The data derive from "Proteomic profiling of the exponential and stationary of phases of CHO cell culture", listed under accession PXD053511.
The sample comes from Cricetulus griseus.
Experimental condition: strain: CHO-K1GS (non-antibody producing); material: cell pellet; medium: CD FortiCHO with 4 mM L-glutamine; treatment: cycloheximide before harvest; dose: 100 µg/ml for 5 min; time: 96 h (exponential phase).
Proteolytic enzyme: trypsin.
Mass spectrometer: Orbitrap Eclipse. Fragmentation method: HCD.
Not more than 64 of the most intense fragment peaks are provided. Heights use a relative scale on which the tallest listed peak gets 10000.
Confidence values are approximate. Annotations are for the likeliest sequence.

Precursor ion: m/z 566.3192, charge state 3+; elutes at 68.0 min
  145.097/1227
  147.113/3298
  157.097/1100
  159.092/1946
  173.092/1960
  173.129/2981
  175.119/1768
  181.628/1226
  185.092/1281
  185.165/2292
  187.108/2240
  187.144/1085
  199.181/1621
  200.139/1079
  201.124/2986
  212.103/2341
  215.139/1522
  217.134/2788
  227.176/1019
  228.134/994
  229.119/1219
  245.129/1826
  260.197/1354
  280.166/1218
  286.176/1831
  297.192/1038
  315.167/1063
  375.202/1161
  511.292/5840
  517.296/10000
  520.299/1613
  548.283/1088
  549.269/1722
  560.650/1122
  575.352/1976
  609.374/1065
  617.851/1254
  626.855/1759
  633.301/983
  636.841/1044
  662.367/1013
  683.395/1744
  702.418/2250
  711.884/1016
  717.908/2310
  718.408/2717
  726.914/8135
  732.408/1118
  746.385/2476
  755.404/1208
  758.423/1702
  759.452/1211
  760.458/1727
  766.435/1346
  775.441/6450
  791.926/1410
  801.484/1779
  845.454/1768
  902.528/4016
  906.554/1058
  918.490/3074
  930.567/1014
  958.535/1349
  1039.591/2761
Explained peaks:
147.113 y1 +K
260.197 y2 +I
702.418 y6
801.484 y7 +V
902.528 y8 +T
1039.591 y9 +H
520.299 y9++
626.855 y11++ +NV
683.395 y12++ +I
726.914 y13++ +S
775.441 y14++ +P
517.296 y14+++
245.129 b2 +FP
286.176 y5-NH3++
511.292 y9-H2O++
617.851 y11-H2O++
717.908 y13-H2O++
766.435 y14-H2O++
217.134 a2
157.097 int PS-CO
173.129 int SI-CO
185.092 int PS
187.144 int TI-CO
200.139 int IN-CO
201.124 int SI
215.139 int TI
228.134 int IN
315.167 int SIN
718.408 y13-H2O++ iso1
Suggested sequence: FPSINVHTVNLNTIK
Reliability: 0.99
PTMs: none | Mass error: +2.9 ppm | Explained intensity: 60% | Cleavages seen: 10 of 14 | Observed mass: 1695.936 Da | Specificity: one end was not made by the enzyme